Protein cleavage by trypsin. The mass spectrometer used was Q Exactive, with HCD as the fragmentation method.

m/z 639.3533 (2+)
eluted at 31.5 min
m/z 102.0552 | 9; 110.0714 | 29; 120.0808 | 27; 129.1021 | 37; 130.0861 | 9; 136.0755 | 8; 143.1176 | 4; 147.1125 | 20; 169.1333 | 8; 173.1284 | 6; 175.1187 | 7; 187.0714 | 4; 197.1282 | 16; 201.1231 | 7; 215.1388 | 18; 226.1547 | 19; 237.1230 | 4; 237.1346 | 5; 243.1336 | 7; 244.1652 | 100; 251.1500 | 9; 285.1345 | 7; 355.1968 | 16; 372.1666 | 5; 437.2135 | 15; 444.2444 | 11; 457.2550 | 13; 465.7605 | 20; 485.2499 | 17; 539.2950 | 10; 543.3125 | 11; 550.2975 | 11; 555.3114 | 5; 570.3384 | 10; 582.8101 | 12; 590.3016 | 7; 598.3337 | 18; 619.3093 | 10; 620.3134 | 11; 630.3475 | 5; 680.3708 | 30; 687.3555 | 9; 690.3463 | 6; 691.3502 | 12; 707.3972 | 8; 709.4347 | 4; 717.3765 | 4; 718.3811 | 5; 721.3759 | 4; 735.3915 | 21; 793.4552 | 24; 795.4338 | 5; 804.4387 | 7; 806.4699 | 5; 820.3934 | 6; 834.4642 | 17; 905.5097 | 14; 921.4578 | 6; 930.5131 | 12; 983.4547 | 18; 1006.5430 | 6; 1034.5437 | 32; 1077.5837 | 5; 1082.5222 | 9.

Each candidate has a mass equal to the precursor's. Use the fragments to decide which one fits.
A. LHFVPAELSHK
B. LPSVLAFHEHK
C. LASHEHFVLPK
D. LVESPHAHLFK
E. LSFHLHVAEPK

Answer: E
Totals of matched b and y ions: 3 for A, 2 for B, 6 for C, 2 for D and 17 for E.

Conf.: 99%
Labelled peaks:
147.1125  y1
244.1652  y2
444.2444  y4
543.3125  y5
680.3708  y6
793.4552  y7
930.5131  y8
465.7605  y8(2+)
1077.5837  y9
539.2950  y9(2+)
582.8101  y10(2+)
201.1231  b2
485.2499  b4
598.3337  b5
735.3915  b6
834.4642  b7
1034.5437  b9
129.1021  y1-18
130.0861  y1-17
226.1547  y2-18
355.1968  y3-18
717.3765  b6-18
173.1284  a2
457.2550  a4
570.3384  a5
707.3972  a6
806.4699  a7
1006.5430  a9
630.3475  parent-18(2+)
237.1346  HV internal
251.1500  HL internal
285.1345  FH internal
372.1666  SFH internal
437.2135  HVAE internal
102.0552  imm. E
110.0714  imm. H
120.0808  imm. F